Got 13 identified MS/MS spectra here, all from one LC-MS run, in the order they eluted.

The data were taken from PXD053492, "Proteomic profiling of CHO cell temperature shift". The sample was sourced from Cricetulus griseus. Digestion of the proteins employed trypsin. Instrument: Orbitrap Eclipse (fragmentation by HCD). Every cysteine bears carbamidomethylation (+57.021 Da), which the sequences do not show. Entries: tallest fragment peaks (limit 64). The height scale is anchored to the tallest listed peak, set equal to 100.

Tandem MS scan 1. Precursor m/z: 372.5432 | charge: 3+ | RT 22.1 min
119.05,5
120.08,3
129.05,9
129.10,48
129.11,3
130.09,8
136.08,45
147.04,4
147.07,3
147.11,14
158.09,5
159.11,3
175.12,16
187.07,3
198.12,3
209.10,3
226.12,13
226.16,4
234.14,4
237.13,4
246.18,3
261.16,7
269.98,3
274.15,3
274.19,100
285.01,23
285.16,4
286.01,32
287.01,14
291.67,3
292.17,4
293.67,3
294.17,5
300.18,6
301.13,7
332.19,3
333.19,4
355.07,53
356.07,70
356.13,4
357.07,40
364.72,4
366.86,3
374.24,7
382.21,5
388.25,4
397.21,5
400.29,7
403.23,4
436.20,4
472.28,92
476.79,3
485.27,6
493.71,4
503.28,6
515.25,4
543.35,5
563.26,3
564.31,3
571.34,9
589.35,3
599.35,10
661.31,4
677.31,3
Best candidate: YKPQPQINK
ID confidence: 90%
Modified residues: none | Error: -5.1 ppm | Intensity explained: 20%
Peaks accounted for: 147.11 y(1), 261.16 y(2), 374.24 y(3), 599.35 y(5), 300.18 y(5)^2, 476.79 y(8)^2, 292.17 b(2), 485.27 b(8)^2, 129.10 y(1)-H2O, 130.09 y(1)-NH3, 291.67 y(5)-NH3^2, 136.08 imm. Y

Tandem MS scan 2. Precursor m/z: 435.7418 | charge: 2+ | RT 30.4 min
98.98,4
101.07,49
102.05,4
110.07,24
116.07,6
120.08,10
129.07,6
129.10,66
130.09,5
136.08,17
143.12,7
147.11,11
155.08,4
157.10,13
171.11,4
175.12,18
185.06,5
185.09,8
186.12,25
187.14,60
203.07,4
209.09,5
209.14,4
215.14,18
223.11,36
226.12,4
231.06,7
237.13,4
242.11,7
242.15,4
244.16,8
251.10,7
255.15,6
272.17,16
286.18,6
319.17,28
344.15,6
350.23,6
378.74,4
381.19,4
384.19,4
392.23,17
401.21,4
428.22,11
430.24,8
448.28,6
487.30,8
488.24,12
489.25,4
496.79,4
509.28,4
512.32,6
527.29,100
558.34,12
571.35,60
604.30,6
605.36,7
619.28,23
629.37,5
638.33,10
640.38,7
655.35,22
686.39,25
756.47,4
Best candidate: SPGAAGLAAR
ID confidence: 90%
Modified residues: none | Error: -3.3 ppm | Intensity explained: 13%
Peaks accounted for: 175.12 y(1), 487.30 y(5), 558.34 y(6), 629.37 y(7), 686.39 y(8), 392.23 y(9)^2, 185.09 b(2), 242.11 b(3), 384.19 b(5), 157.10 a(2)

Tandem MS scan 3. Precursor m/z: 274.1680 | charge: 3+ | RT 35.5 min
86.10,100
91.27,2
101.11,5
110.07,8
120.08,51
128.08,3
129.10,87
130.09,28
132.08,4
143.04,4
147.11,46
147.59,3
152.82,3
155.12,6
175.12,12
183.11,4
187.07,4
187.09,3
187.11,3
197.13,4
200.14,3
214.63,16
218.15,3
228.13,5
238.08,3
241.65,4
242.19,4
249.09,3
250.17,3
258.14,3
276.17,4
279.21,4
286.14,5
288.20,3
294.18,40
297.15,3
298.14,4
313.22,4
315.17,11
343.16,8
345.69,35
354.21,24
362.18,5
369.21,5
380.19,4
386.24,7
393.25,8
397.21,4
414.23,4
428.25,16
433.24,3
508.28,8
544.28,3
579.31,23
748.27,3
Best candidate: LKADVFK
ID confidence: 99%
Modified residues: none | Error: -4.0 ppm | Intensity explained: 80%
Peaks accounted for: 147.11 y(1), 294.18 y(2), 147.59 y(2)^2, 393.25 y(3), 197.13 y(3)^2, 508.28 y(4), 579.31 y(5), 354.21 y(6)^2, 242.19 b(2), 313.22 b(3), 428.25 b(4), 214.63 b(4)^2, 129.10 y(1)-H2O, 130.09 y(1)-NH3, 276.17 y(2)-H2O, 345.69 y(6)-NH3^2, 187.07 AD internal, 200.14 KA internal, 286.14 ADV internal, 315.17 KAD internal, 414.23 KADV internal, 86.10 imm. L/I, 101.11 imm. K, 120.08 imm. F

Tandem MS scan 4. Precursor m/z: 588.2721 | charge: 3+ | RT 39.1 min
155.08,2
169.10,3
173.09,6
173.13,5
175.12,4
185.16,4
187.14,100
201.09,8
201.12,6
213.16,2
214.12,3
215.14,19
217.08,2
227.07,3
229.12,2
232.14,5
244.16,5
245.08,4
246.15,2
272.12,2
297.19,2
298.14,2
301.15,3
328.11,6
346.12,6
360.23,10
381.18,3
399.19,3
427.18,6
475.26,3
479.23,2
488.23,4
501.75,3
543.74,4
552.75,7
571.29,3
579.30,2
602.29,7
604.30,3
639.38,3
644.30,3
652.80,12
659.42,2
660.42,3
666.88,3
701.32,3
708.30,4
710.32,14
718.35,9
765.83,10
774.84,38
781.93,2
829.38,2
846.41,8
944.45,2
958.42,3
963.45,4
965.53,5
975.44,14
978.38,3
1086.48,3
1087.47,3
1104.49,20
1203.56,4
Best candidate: TIEDTVEEQNEDKGR
ID confidence: 99%
Modified residues: none | Error: -4.1 ppm | Intensity explained: 78%
Peaks accounted for: 175.12 y(1), 232.14 y(2), 360.23 y(3), 475.26 y(4), 604.30 y(5), 718.35 y(6), 846.41 y(7), 975.44 y(8), 488.23 y(8)^2, 1104.49 y(9), 552.75 y(9)^2, 1203.56 y(10), 602.29 y(10)^2, 652.80 y(11)^2, 710.32 y(12)^2, 774.84 y(13)^2, 215.14 b(2), 701.32 y(6)-NH3, 829.38 y(7)-NH3, 958.42 y(8)-NH3, 479.23 y(8)-H2O^2, 1086.48 y(9)-H2O, 1087.47 y(9)-NH3, 543.74 y(9)-H2O^2, 765.83 y(13)-H2O^2, 187.14 a(2), 173.13 TV-CO internal, 201.12 TV internal, 217.08 DT internal, 227.07 ED-H2O internal, 229.12 VE internal, 245.08 ED internal, 301.15 DKG internal, 328.11 EDT-H2O internal, 346.12 EDT internal

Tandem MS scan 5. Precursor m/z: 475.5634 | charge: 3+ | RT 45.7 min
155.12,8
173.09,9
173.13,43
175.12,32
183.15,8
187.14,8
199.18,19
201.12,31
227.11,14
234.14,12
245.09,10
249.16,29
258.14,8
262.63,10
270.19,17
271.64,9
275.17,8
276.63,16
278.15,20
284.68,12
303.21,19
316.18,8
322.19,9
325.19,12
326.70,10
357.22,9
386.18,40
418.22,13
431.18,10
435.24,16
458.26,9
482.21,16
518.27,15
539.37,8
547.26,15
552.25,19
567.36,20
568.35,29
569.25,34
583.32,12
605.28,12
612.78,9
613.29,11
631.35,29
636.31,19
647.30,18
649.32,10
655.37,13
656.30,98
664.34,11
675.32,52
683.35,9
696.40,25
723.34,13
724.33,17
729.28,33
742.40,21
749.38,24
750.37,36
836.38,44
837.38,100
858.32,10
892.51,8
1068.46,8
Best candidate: LSRPLECSCFR
ID confidence: 99%
Modified residues: only the fixed ones | Error: -1.2 ppm | Intensity explained: 34%
Peaks accounted for: 175.12 y(1), 322.19 y(2), 482.21 y(3), 569.25 y(4), 729.28 y(5), 858.32 y(6), 1068.46 y(8), 612.78 y(9)^2, 656.30 y(10)^2, 201.12 b(2), 357.22 b(3), 567.36 b(5), 696.40 b(6), 552.25 b(9)^2, 647.30 y(10)-H2O^2, 173.13 a(2), 539.37 a(5), 613.29 y(9)^2 M+1

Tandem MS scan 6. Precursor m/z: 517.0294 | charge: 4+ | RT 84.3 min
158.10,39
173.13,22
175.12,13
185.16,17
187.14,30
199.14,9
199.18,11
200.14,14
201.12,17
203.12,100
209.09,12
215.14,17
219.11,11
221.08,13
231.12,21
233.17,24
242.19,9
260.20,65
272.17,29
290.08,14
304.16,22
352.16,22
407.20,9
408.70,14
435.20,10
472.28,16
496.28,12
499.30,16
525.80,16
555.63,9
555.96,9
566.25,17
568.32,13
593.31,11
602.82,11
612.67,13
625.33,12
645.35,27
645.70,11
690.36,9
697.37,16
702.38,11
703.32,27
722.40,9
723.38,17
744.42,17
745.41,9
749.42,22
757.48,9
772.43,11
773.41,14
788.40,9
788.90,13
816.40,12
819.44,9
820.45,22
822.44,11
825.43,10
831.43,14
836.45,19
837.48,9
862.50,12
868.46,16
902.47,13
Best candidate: MVVAKEELDTLLNHPDIK
ID confidence: 99%
Modified residues: none | Error: -2.0 ppm | Intensity explained: 32%
Peaks accounted for: 260.20 y(2), 472.28 y(4), 723.38 y(6), 836.45 y(7), 525.80 y(9)^2, 555.63 y(14)^3, 868.46 y(15)^2, 645.35 y(17)^3, 231.12 b(2), 242.19 y(2)-H2O, 819.44 y(7)-NH3, 788.40 b(14)-H2O^2, 788.90 b(14)-NH3^2, 203.12 a(2)

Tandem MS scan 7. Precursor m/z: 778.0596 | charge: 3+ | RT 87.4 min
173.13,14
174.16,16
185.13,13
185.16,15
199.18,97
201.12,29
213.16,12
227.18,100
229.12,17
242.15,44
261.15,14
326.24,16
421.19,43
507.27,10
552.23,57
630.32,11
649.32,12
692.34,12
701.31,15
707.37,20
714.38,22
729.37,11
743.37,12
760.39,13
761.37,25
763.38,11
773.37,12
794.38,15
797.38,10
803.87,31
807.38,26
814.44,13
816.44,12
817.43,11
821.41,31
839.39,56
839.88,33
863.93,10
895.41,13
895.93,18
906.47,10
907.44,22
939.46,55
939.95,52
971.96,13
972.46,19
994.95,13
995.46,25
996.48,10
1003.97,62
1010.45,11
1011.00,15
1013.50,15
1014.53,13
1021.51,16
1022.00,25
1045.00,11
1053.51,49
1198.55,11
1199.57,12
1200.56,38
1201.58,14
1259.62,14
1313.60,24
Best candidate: LLVESLATM(ox)ETDNRPELQEK
ID confidence: 90%
Modified residues: oxidation on M9 | Error: -2.5 ppm | Intensity explained: 40%
Peaks accounted for: 507.27 y(8)^2, 803.87 y(13)^2, 839.39 y(14)^2, 895.93 y(15)^2, 939.46 y(16)^2, 1003.97 y(17)^2, 1053.51 y(18)^2, 227.18 b(2), 326.24 b(3), 863.93 y(15)-CH4SO^2, 994.95 y(17)-H2O^2, 995.46 y(17)-NH3^2, 1021.51 y(18)-CH4SO^2, 1045.00 y(18)-NH3^2, 199.18 a(2), 1022.00 y(18)-CH4SO^2 M+1

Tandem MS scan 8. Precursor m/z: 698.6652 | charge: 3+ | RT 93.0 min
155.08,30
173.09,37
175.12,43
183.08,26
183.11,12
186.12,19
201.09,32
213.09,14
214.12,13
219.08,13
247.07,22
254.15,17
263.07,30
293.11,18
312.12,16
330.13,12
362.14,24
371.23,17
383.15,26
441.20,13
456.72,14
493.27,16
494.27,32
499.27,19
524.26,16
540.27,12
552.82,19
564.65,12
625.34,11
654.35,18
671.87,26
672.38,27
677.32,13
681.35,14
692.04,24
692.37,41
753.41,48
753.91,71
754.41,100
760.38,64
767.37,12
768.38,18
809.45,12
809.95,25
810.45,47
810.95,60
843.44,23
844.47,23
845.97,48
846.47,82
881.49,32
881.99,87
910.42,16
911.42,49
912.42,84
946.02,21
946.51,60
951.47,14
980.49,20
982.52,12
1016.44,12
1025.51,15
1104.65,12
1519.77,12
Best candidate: M(ox)DVNVPDVEVHGPEWNLK
ID confidence: 90%
Modified residues: oxidation on M1 | Error: -7.2 ppm | Intensity explained: 10%
Peaks accounted for: 843.44 y(7), 980.49 y(8), 654.35 y(11)^2, 1519.77 y(13), 760.38 y(13)^2, 263.07 b(2), 362.14 b(3)

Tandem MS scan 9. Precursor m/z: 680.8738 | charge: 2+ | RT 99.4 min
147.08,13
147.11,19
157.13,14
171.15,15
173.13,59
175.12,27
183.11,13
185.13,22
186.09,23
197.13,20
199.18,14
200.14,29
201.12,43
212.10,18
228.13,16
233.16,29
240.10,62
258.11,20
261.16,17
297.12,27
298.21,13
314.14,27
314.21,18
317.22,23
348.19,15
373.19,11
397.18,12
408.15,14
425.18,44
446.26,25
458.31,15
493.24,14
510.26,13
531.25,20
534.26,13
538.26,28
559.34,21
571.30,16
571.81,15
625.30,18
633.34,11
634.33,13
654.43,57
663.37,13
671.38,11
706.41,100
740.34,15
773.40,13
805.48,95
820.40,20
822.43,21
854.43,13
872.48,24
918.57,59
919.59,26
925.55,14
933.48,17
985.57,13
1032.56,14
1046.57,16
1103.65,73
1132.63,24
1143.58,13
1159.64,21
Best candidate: EQGQLVFLEGLK
ID confidence: 99%
Modified residues: none | Error: -5.0 ppm | Intensity explained: 38%
Peaks accounted for: 147.11 y(1), 317.22 y(3), 446.26 y(4), 559.34 y(5), 706.41 y(6), 805.48 y(7), 918.57 y(8), 1103.65 y(10), 258.11 b(2), 240.10 b(2)-H2O, 297.12 b(3)-H2O, 425.18 b(4)-H2O, 538.26 b(5)-H2O

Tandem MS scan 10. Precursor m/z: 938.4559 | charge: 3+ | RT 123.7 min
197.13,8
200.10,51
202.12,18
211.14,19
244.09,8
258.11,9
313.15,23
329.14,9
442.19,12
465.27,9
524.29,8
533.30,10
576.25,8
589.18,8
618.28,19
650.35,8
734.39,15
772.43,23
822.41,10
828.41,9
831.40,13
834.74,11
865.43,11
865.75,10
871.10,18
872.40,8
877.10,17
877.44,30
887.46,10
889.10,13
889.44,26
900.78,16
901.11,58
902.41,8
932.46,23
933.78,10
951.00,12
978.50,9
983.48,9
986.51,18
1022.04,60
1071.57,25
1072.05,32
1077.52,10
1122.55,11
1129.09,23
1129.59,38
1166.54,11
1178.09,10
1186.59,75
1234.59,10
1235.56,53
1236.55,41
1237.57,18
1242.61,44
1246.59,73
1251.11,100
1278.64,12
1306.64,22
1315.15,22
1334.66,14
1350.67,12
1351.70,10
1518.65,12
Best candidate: (ac)-AAQEDDVAALEDEIARREEELASLK
ID confidence: 90%
Modified residues: acetylation on the N-terminus | Error: -9.5 ppm | Intensity explained: 46%
Peaks accounted for: 772.43 y(13)^2, 951.00 y(16)^2, 986.51 y(17)^2, 1022.04 y(18)^2, 1071.57 y(19)^2, 1129.09 y(20)^2, 1186.59 y(21)^2, 1251.11 y(22)^2, 1315.15 y(23)^2, 877.10 y(23)^3, 1350.67 y(24)^2, 900.78 y(24)^3, 313.15 b(3), 442.19 b(4), 1077.52 b(19)^2, 1178.09 y(21)-NH3^2, 1242.61 y(22)-NH3^2, 1306.64 y(23)-NH3^2, 932.46 parent-H2O^3, 329.14 AQE internal, 877.44 y(23)^3 M+1, 1129.59 y(20)^2 M+1

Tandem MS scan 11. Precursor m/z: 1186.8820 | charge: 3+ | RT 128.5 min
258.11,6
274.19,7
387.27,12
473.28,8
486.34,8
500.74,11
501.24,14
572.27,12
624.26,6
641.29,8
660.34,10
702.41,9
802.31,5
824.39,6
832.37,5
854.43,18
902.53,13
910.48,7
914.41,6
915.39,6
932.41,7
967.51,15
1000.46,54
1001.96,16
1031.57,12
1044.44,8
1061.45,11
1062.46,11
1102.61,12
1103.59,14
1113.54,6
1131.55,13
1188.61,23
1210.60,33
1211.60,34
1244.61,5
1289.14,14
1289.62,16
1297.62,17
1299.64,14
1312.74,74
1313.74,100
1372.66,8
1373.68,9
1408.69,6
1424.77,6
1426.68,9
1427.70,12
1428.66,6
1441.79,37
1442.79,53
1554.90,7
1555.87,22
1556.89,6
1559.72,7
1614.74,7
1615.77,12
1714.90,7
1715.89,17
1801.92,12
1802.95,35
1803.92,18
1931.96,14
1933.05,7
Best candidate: IPQDSIAEIYNQWEEQGMESPLPAEDDNAIR
ID confidence: 90%
Modified residues: none | Error: -0.4 ppm | Intensity explained: 23%
Peaks accounted for: 473.28 y(4), 832.37 y(7), 1000.46 y(9), 500.74 y(9)^2, 1113.54 y(10), 1210.60 y(11), 1297.62 y(12), 1426.68 y(13), 1614.74 y(15), 854.43 b(8), 967.51 b(9), 1244.61 b(11), 1372.66 b(12), 1408.69 y(13)-H2O, 1211.60 y(11) M+1
Probably co-isolated: SINQESCIEPLAESITDVLVR, charge 2, m/z 1187.10; its peaks: 274.19 y(2), 387.27 y(3), 486.34 y(4), 572.27 b(5), 702.41 y(6), 902.53 y(8), 932.41 b(8), 1031.57 y(9), 1061.45 b(9), 1102.61 y(10), 1312.74 y(12), 1441.79 y(13), 1714.90 y(15), 1801.92 y(16)

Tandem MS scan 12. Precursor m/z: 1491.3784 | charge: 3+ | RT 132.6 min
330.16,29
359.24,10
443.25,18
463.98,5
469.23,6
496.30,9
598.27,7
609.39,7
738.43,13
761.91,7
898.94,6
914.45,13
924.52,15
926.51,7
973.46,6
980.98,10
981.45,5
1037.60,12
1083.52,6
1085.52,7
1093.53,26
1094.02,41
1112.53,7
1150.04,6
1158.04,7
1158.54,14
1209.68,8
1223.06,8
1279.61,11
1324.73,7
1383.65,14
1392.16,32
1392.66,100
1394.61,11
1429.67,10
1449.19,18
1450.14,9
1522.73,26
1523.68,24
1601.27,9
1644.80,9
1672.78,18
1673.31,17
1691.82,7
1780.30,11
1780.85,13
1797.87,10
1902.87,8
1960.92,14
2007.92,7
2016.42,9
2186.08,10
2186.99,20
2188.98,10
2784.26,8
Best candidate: TDLLLDNESQGSGVFLPELEEPEYCNAQNTALWELHALR
ID confidence: 90%
Modified residues: only the fixed ones | Error: -3.2 ppm | Intensity explained: 58%
Peaks accounted for: 359.24 y(3), 496.30 y(4), 609.39 y(5), 738.43 y(6), 924.52 y(7), 1037.60 y(8), 1209.68 y(10), 761.91 y(13)^2, 898.94 y(15)^2, 2186.08 y(18), 1093.53 y(18)^2, 1158.04 y(19)^2, 1392.16 y(23)^2, 330.16 b(3), 443.25 b(4), 914.45 b(8), 1429.67 b(14), 1383.65 y(23)-NH3^2, 1112.53 b(10)-NH3, 1672.78 b(16)-NH3, 469.23 PELE internal, 598.27 PELEE internal, 1094.02 y(18)^2 M+1, 1158.54 y(19)^2 M+1, 1392.66 y(23)^2 M+1

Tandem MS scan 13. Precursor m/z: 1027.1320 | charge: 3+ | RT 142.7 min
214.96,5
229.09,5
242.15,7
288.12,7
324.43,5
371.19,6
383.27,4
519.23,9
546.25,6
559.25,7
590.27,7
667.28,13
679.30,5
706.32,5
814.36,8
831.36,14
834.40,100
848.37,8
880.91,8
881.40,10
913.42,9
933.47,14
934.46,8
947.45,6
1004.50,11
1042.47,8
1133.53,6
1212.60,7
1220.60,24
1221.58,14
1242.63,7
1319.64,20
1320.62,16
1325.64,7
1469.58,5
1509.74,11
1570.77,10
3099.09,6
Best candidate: FASTMEFVEDYLNNVVSEAVPFANEEK
ID confidence: 90%
Modified residues: none | Error: -13.8 ppm | Intensity explained: 55%
Peaks accounted for: 519.23 y(4), 590.27 y(5), 834.40 y(7), 933.47 y(8), 1004.50 y(9), 1133.53 y(10), 1220.60 y(11), 1319.64 y(12), 667.28 b(6), 913.42 b(8), 1042.47 b(9), 229.09 NN internal, 559.25 PFANE internal